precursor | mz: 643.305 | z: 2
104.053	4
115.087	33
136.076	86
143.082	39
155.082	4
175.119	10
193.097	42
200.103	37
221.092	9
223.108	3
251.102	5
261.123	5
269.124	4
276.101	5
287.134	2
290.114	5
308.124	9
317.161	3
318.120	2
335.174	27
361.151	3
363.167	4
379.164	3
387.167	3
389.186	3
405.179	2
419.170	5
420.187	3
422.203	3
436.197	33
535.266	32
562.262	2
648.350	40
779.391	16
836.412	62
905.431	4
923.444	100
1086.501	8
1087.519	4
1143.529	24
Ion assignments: 175.119 is y1, 436.197 is y3, 535.266 is y4, 648.350 is y5, 779.391 is y6, 836.412 is y7, 923.444 is y8, 1086.501 is y9, 1143.529 is y10, 143.082 is b2, 200.103 is b3, 363.167 is b4, 318.120 is y2-17, 419.170 is y3-17, 905.431 is y8-18, 115.087 is a2, 335.174 is a4, 193.097 is int GY-28, 221.092 is int GY, 223.108 is int YS-28, 251.102 is int YS, 276.101 is int SGM, 290.114 is int GYS-18, 308.124 is int GYS, 379.164 is int AGYS, 389.186 is int SGML, 104.053 is imm. M, 136.076 is imm. Y
Candidate: AAGYSGMLVTC[Carbamidomethyl]R
Match probability: 0.99
Mods: carbamidomethylation on C11
Chemical formula: C53H88N16O17S2
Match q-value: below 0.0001
Protein's organism: Leishmania tarentolae
Precursor neutral mass: 1284.595 Da
Order taken from the database: T10-C11

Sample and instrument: The study covers Leishmania tarentolae and Trypanosoma cruzi cruzi. Enzymatic digestion was performed using trypsin. Note that the instrument was Q Exactive.